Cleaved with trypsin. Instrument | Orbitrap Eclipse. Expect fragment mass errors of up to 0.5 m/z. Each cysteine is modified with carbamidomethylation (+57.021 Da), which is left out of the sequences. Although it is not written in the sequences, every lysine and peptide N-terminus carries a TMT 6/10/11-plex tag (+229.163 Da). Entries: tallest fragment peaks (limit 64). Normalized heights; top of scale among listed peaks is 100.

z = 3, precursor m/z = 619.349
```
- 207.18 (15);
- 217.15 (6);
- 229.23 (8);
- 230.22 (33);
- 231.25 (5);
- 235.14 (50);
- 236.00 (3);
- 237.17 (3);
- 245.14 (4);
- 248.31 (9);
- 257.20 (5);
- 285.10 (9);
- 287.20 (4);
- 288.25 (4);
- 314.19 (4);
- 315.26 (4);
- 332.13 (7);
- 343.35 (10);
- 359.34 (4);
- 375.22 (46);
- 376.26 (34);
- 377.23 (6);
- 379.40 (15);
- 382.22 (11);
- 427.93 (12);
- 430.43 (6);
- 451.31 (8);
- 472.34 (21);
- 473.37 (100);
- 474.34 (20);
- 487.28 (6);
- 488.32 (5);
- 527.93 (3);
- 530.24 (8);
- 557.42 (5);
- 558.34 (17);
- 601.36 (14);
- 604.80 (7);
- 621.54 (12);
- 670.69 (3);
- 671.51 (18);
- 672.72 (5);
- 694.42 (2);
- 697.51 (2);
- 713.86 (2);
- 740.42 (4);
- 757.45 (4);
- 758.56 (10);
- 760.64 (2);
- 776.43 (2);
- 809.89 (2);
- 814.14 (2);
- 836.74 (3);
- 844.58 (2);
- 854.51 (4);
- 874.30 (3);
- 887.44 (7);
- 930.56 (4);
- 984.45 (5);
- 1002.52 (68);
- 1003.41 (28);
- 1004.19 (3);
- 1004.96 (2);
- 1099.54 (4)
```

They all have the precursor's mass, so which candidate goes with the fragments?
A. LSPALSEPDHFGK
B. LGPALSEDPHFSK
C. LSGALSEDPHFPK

It's C: LSGALSEDPHFPK. Matching b and y ions: 9 for A, 6 for B and 18 for C.

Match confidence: confident, 99%
Peak annotations: 315.26: a1, 343.35: b1, 359.34: y1-NH3, 376.26: y1, 377.23: y1 iso1, 379.40: y4 2+, 427.93: y5 2+ or y9-H2O 3+, 430.43: b2, 473.37: y2, 474.34: y2 iso1, 487.28: b3, 558.34: b4, 671.51: b5, 713.86: y11 2+, 758.56: b6, 854.51: y5, 887.44: b7, 1002.52: b8, 1003.41: b8 iso1, 1099.54: b9